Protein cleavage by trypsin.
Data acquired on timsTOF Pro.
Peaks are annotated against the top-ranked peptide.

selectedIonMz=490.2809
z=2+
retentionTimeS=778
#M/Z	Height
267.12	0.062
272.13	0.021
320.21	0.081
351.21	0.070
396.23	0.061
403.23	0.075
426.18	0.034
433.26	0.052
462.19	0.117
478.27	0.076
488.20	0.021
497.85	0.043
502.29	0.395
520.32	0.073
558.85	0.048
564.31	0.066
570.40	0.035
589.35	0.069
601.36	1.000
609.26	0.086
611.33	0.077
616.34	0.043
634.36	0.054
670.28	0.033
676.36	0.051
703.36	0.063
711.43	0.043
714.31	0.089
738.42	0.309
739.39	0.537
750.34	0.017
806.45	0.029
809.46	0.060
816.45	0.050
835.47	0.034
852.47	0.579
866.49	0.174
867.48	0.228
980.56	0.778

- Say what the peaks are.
  y3 +LDR = 403.23, y4 +V = 502.29, y5 +V = 601.36, y6 +H = 738.42, y7 +A = 809.46, y8 +G = 866.49, b5 = 478.27, y2-H2O = 272.13, y7-H2O++ = 396.23

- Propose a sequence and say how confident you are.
    LGAHVVLDR - 99%

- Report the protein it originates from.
  Enoyl reductase (ER) domain-containing protein (PDIGIT_LOCUS5992, A0A9W4XI97), residues 205 to 213.

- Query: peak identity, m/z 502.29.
  Ion y4 is the peak at m/z 502.29: the last 4 residues (VLDR), charge 1+.

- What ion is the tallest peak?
  Peak m/z 601.36 -> y5: the last 5 residues (VVLDR), charge 1+.

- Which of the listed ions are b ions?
  b5.